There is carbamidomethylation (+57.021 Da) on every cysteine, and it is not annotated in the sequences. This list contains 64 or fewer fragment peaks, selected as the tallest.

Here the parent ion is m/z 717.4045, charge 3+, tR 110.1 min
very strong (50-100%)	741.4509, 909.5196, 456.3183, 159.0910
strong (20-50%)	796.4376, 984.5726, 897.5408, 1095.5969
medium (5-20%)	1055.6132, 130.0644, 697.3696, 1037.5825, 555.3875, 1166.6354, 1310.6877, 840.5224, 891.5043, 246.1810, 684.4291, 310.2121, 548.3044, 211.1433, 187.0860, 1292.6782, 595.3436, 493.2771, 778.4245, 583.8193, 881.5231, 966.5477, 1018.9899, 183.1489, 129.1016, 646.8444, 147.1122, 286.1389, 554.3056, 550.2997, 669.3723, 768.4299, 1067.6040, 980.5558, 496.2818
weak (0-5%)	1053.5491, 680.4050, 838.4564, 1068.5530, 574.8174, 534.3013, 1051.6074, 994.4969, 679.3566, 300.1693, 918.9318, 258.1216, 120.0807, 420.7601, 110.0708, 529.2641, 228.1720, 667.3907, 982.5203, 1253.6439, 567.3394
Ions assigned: 110.07 H immonium | 120.08 F immonium | 129.10 y1-H2O+ | 147.11 y1+ | 159.09 W immonium | 183.15 internal PL-CO | 211.14 internal PL | 228.17 y2-H2O+ | 246.18 y2+ | 258.12 internal WA | 286.14 internal VGE | 300.17 internal LW | 310.21 internal VPL | 420.76 y8++ | 456.32 y4+ | 493.28 b4+ | 548.30 b9++ | 550.30 b5+ | 555.39 y5+ | 574.82 b10-H2O++ | 583.82 b10++ | 646.84 b12-H2O++ | 669.37 y13-NH3++ | 679.36 b6-H2O+ | 684.43 y6+ | 697.37 b6+ | 741.45 y7+ | 778.42 b7-H2O+ | 796.44 b7+ | 840.52 y8+ | 881.52 a8+ | 891.50 b8-H2O+ | 897.54 y9+ | 909.52 b8+ | 984.57 y10+ | 1055.61 y11+ | 1067.60 a9+ | 1095.60 b9+ | 1166.64 b10+ | 1292.68 b12-H2O+ | 1310.69 b12+
Candidate sequences:
- ELLHGFVLWASGVGEVPLVK (almost certain, 99%)
PTMs: none | Molecular formula: C103H160N24O26 | Precursor mass error: -0.9 ppm | Matched intensity: 84% | Bond coverage: 15 of 19 | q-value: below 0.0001 | Neutral mass: 2149.192 Da

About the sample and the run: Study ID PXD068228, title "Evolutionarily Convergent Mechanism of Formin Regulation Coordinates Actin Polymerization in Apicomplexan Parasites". Sample: Toxoplasma gondii ME49. Sample conditions: strain: ME49; extract: in-gel tryptic digest. Peptides were produced with trypsin as the protease. The instrument used was Orbitrap Eclipse.